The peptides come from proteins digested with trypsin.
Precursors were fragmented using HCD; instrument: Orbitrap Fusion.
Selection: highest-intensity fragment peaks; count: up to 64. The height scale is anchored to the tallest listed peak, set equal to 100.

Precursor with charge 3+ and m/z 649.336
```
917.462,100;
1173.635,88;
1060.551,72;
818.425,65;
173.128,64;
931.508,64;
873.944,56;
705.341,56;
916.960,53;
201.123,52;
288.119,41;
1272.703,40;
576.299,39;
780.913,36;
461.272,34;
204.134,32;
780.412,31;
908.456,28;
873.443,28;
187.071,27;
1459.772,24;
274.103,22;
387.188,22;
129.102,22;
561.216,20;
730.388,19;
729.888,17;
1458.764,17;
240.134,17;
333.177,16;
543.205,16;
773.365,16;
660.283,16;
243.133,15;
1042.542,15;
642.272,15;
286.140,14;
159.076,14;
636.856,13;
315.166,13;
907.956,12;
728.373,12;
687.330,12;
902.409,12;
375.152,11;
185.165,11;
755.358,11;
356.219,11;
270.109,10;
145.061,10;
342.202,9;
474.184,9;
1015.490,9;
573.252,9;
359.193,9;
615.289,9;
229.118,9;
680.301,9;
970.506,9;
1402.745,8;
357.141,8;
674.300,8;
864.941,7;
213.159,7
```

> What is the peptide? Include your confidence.
ISGETGEVLELLEDKEGK
Estimated confidence: firm

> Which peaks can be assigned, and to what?
129.102 y1-H2O
145.061 internal SG
159.076 internal TG
173.128 a2
185.165 internal VL-CO
187.071 internal GE
201.123 b2
204.134 y2
213.159 internal VL
229.118 internal EV
240.134 b3-H2O
243.133 internal LE
270.109 internal GET-H2O
274.103 internal SGE
286.140 internal GEV
288.119 internal GET
315.166 y3-H2O
333.177 y3
342.202 internal EVL
356.219 internal LEL
359.193 a4
375.152 internal SGET
387.188 b4
461.272 y4
576.299 y5
636.856 y11++
674.300 b7
687.330 y6-H2O
705.341 y6
729.888 y13++
730.388 y13++ isotope
755.358 b8-H2O
773.365 b8
780.412 y14++
780.913 y14++ isotope
818.425 y7
873.443 y16++
873.944 y16++ isotope
907.956 y17-H2O++
916.960 y17++
917.462 y17++ isotope
931.508 y8
1015.490 b10
1042.542 y9-H2O
1060.551 y9
1173.635 y10
1272.703 y11
1458.764 y13
1459.772 y13 isotope

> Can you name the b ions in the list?
b2, b4, b7, b8 and b10.